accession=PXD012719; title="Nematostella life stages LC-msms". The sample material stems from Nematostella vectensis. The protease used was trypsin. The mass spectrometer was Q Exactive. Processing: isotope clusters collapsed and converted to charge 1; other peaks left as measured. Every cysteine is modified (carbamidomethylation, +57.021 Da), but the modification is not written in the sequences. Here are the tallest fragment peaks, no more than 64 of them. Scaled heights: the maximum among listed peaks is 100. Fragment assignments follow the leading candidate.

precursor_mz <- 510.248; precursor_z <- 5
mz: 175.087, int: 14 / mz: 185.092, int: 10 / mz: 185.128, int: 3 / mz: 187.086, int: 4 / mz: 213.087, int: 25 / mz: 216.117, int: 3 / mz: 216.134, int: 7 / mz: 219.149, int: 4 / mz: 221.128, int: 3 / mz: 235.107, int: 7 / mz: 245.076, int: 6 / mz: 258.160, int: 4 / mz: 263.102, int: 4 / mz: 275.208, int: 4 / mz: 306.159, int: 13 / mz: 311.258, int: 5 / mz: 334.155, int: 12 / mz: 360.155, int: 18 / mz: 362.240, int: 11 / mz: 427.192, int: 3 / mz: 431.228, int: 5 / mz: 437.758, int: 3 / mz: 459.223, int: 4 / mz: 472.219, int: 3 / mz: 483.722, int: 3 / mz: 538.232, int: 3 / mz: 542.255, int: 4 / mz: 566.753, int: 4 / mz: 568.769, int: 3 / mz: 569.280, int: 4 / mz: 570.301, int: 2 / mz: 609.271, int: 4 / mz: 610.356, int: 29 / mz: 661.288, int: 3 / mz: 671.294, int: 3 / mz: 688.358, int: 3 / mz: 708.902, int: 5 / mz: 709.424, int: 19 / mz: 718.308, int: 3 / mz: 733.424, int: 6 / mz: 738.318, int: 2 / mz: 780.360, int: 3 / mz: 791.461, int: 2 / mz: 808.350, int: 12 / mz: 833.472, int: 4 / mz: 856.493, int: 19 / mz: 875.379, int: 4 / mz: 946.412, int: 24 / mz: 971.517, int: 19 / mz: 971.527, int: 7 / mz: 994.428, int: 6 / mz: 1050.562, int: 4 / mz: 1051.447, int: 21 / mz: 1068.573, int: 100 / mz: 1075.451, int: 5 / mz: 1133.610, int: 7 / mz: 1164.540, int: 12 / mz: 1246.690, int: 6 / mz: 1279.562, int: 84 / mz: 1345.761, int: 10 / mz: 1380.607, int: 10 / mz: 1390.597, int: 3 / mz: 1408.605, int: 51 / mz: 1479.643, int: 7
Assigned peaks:
| m/z | ion |
|---|---|
| 275.208 | y2 |
| 362.240 | y3 |
| 610.356 | y5 |
| 709.424 | y6 |
| 856.493 | y7 |
| 971.517 | y8 |
| 1068.573 | y9 |
| 334.155 | b2 |
| 542.255 | b4 |
| 671.294 | b5 |
| 808.350 | b6 |
| 994.428 | b7 |
| 1051.447 | b8 |
| 1164.540 | b9 |
| 1279.562 | b10 |
| 427.192 | b10³⁺ |
| 1408.605 | b11 |
| 1479.643 | b12 |
| 1050.562 | y9-H2O |
| 1390.597 | b11-H2O |
| 306.159 | a2 |
| 780.360 | a6 |
| 1380.607 | a11 |
| 185.092 | internal PD-CO |
| 213.087 | internal PD |
| 216.134 | internal SK |
| 235.107 | internal FS |
| 245.076 | internal DE |
| 263.102 | internal DF |
| 360.155 | internal PDF |
| 459.223 | internal PDFV |
| 472.219 | internal WGLD |
First choice: FWAHEHWGLDEAPDFVTFSKK (99%)
Formula: C122H163N29O32
Theoretical neutral mass: 2546.2019 Da
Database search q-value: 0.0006
Source protein: (S)-3-amino-2-methylpropionate transaminase (NEMVEDRAFT_v1g227385, A7SPT6)
Species: Nematostella vectensis
Neutral mass: 2546.204 Da
Stretches of unproven order: F1-W2, A3-H4, T17-F18